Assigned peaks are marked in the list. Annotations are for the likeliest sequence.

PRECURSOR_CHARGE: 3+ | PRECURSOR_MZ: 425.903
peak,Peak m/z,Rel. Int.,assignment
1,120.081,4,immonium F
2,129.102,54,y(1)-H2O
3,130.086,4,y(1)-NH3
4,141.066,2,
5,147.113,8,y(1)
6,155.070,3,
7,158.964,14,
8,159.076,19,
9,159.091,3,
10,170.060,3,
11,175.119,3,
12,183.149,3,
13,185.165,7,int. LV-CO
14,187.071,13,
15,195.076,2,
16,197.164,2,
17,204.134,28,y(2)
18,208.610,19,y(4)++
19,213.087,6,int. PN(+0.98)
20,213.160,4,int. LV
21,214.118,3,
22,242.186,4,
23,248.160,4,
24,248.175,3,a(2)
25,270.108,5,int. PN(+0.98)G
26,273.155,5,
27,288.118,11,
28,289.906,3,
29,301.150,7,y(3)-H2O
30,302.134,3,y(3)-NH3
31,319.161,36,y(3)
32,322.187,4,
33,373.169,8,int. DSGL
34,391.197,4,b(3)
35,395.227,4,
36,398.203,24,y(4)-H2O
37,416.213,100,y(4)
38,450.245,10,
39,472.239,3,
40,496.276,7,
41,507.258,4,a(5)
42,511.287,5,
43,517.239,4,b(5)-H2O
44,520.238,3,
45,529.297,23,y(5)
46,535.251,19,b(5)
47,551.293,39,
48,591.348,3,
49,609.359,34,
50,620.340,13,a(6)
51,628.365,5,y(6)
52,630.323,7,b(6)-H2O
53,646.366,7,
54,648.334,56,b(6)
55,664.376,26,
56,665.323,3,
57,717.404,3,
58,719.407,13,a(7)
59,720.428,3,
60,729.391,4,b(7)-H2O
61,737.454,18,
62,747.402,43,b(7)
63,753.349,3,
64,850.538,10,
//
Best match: KFDSGLVLPN(+0.98)GK
Certainty: secure, 99%
Formula: C58H94N14O18
Theoretical neutral mass: 1274.6871 Da
Intensity explained: 65%
Bonds covered: 8 of 11
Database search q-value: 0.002
Protein: Cupredoxin (NCAV_1650, A0A2K5AT37)
Protein positions: 108-119
Protein's organism: Candidatus Nitrosocaldus

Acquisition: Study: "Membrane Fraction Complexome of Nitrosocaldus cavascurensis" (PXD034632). organism=Candidatus Nitrosocaldus cavascurensis. Sample details: material: cell membrane fraction; medium: freshwater medium with 1 mM ammonium chloride and 1 mM pyruvate; setting: bioreactor batch culture at 68 °C, pH 7.0; extract: n-dodecyl-beta-D-maltoside solubilized membrane proteins, blue-native PAGE gel bands. Proteins were proteolysed with trypsin. Instrument | Q Exactive HF. The software merged each recognised isotope cluster into one peak at charge 1.